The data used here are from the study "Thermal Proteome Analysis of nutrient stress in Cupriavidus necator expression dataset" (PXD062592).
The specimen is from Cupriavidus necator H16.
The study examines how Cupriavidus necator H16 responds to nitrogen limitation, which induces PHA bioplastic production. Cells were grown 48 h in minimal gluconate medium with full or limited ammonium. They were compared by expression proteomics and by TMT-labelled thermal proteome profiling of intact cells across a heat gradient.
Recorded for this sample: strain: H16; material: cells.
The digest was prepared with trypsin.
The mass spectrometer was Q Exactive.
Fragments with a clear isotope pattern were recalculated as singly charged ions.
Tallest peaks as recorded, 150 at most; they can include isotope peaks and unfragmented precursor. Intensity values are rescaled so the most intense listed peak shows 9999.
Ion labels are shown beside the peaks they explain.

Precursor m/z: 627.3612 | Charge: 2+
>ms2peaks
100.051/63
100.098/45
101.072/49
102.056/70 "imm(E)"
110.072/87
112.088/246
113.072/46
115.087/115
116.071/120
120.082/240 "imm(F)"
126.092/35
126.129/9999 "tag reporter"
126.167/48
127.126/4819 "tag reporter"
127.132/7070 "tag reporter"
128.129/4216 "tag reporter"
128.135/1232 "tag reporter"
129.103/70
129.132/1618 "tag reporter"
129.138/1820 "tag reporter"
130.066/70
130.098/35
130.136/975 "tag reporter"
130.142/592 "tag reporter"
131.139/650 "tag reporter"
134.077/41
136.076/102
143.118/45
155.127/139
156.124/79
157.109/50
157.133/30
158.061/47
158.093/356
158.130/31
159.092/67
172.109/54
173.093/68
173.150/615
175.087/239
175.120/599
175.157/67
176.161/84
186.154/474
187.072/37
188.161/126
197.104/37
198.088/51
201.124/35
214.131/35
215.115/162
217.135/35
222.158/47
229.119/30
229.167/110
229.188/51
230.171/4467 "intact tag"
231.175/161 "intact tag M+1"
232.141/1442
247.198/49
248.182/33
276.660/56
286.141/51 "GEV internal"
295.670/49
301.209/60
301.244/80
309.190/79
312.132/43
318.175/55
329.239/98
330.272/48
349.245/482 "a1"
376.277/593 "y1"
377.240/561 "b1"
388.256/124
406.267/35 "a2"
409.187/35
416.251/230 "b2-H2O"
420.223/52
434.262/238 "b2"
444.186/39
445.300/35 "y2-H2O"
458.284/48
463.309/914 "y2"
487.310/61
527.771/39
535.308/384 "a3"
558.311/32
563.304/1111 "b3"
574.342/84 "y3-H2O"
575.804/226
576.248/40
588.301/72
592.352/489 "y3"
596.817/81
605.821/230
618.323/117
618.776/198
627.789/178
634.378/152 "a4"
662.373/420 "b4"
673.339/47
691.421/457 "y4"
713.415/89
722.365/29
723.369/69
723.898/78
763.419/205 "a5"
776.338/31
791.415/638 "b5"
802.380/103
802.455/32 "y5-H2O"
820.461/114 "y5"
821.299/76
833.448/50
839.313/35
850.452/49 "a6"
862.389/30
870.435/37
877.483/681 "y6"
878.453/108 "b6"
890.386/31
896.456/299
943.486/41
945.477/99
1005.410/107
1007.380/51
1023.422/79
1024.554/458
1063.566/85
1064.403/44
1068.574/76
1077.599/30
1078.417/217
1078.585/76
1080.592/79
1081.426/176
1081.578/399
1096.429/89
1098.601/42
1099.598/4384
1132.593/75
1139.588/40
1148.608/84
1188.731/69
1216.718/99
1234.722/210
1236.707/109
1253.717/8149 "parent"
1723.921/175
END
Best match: (+229.16)-FGEVESK(+229.16) [0.99]
Formula: C51[13C]8H94N10[15N]2O17 | Intensity explained: 76% | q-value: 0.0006 | Neutral mass: 1252.708 Da | Order not shown by the fragments: none